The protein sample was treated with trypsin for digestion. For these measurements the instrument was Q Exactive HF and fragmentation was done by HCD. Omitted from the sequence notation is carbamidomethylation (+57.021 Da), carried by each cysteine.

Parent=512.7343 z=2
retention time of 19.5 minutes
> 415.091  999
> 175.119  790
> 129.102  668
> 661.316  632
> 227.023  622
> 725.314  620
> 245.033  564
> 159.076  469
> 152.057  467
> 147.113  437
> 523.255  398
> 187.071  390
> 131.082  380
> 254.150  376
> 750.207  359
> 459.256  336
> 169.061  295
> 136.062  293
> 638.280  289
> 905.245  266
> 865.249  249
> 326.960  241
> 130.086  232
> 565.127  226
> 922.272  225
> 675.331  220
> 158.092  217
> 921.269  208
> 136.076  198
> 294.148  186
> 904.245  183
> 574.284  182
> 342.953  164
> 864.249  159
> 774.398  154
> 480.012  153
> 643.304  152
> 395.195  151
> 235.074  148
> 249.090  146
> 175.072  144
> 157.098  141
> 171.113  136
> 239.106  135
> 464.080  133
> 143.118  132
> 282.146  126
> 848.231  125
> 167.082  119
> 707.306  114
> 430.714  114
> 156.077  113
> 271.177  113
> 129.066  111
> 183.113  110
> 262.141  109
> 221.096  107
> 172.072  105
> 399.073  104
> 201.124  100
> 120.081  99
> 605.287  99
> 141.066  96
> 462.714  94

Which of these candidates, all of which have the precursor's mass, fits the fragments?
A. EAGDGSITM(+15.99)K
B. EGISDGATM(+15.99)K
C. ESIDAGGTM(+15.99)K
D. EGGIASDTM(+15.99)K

Answer: B
Matched fragment ions of the b and y series: 3 for A, 7 for B, 3 for C and 4 for D.

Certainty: confident
Peak annotations: 147.113 [y1] | 294.148 [y2] | 395.195 [y3] | 523.255 [y5] | 638.280 [y6] | 725.314 [y7] | 187.071 [b2] | 129.102 [y1-H2O] | 130.086 [y1-NH3] | 459.256 [y5-CH4SO] | 574.284 [y6-CH4SO] | 661.316 [y7-CH4SO] | 707.306 [y7-H2O] | 774.398 [y8-CH4SO] | 169.061 [b2-H2O] | 282.146 [b3-H2O] | 159.076 [a2]